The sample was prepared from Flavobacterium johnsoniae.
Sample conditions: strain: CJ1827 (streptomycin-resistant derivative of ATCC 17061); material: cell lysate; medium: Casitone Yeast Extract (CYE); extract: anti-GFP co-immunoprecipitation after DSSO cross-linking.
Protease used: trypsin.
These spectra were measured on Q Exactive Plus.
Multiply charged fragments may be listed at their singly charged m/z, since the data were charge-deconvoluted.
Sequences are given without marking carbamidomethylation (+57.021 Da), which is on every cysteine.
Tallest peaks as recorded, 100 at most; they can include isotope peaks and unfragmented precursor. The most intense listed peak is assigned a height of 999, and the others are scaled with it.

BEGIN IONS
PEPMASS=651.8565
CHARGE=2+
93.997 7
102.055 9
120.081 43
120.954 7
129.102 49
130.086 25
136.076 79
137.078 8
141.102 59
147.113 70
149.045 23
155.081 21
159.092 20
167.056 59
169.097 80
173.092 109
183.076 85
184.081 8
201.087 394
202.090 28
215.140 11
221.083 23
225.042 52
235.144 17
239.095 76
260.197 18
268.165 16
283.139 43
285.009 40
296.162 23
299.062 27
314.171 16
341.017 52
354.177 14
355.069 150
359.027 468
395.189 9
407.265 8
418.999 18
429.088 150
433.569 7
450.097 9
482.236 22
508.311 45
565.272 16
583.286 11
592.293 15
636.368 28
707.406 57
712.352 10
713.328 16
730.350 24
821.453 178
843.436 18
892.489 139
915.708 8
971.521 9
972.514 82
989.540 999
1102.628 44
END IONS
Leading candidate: EALPANAQTFLK
Estimated probability: 99%
Chemical formula: C59H95N15O18
Theoretical neutral mass: 1301.6980 Da
Precursor error: +0.4 ppm
Share of listed intensity explained: 65%
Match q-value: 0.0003
Precursor neutral mass: 1301.698 Da
Ions assigned: y1 (147.11) | y2 (260.20) | y3 (407.27) | y4 (508.31) | y5 (636.37) | y6 (707.41) | y7 (821.45) | y8 (892.49) | y9 (989.54) | y10 (1102.63) | b2 (201.09) | b3 (314.17) | y1-18 (129.10) | y1-17 (130.09) | y9-18 (971.52) | y9-17 (972.51) | b2-18 (183.08) | b3-18 (296.16) | a1 (102.06) | a2 (173.09) | internal PA-28 (141.10) | internal PA (169.10) | internal PAN (283.14) | internal PANA (354.18) | internal PANAQ (482.24) | internal PANAQT (583.29) | imm(F) (120.08) | b2-18+i (184.08) | b2+i (202.09)